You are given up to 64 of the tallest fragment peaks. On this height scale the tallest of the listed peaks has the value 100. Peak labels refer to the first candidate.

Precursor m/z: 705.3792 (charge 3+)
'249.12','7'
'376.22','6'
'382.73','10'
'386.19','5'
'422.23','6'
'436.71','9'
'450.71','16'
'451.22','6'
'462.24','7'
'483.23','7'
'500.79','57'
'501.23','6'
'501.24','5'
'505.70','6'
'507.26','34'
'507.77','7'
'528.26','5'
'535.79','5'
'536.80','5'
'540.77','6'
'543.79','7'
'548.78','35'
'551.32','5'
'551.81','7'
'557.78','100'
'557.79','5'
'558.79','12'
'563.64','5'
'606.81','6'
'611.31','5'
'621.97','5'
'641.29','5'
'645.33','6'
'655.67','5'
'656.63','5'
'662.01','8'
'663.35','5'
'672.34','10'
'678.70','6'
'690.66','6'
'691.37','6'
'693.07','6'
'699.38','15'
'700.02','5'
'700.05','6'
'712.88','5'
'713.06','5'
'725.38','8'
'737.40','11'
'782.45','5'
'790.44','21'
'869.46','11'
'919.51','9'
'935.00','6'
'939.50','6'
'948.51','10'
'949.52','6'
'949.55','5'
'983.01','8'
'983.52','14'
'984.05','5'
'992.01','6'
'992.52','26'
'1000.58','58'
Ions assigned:
* 691.37 = y7
* 790.44 = y8
* 1000.58 = y10
* 500.79 = y10^2
* 551.32 = y11^2
* 919.51 = y17^2
* 450.71 = b7^2
* 507.26 = b8^2
* 557.78 = b9^2
* 869.46 = b15^2
* 948.51 = b17^2
* 992.01 = b18^2
* 548.78 = b9-H2O^2
* 939.50 = b17-H2O^2
* 983.01 = b18-H2O^2
* 983.52 = b18-NH3^2
* 249.12 = a2
* 699.38 = precursor-H2O^3
Candidates:
1. FEKTHEQLTPLVRSAGTSL | 0.99
Modifications: none
Chemical formula: C93H152N26O30
Calculated mass: 2113.1168 Da
Precursor error: -0.5 ppm
Share of listed intensity explained: 58%
Organism: Mus musculus
Observed mass: 2113.116 Da
Order not fixed by the main ion series: F1-E2, K3-Q7, P10-L11, R13-A15, G16-T17

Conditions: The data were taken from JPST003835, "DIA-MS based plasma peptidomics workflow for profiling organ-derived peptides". The sample was sourced from Mus musculus. Conditions of this sample: material: plasma; extract: endogenous peptide extract. Digestion protocol: none (no protease). MS used: timsTOF HT.